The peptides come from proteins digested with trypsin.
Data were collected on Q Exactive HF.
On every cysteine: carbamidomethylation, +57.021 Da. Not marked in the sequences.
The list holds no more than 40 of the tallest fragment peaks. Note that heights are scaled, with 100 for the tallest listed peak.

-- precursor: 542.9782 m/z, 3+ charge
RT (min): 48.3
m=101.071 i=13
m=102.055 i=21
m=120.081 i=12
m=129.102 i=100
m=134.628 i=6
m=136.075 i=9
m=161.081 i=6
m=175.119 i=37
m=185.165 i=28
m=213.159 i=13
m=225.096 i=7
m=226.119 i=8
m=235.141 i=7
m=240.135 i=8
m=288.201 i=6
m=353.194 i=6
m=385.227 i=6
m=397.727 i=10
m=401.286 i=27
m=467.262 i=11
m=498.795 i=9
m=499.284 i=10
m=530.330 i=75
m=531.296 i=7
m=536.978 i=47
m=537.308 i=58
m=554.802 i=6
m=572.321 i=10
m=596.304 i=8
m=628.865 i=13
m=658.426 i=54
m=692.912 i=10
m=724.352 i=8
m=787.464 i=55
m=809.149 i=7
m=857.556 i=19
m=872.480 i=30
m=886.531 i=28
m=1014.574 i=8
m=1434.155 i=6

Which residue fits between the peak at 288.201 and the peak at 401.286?
Delta = 113.085; match: leucine or isoleucine (L/I) (residue mass 113.084).

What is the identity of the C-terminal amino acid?
That is arginine (R).

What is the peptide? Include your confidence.
QNKLEQVEKELLR - secure

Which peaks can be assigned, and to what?
- a1, 101.07
- Imm-E, 102.06
- y1, 175.12
- b2-H2O, 225.10
- y2, 288.20
- b3-H2O, 353.19
- y6-H2O(2+), 385.23
- y3, 401.29
- b4-NH3, 467.26
- y8-H2O(2+), 498.80
- y8-NH3(2+), 499.28
- y4, 530.33
- prec-H2O(3+), 536.98
- prec-NH3(3+), 537.31
- y9(2+), 572.32
- b5-NH3, 596.30
- y10(2+), 628.87
- y5, 658.43
- y11(2+), 692.91
- b6-NH3, 724.35
- y6, 787.46
- y7, 886.53

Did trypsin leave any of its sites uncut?
2 found, after K3 and K9.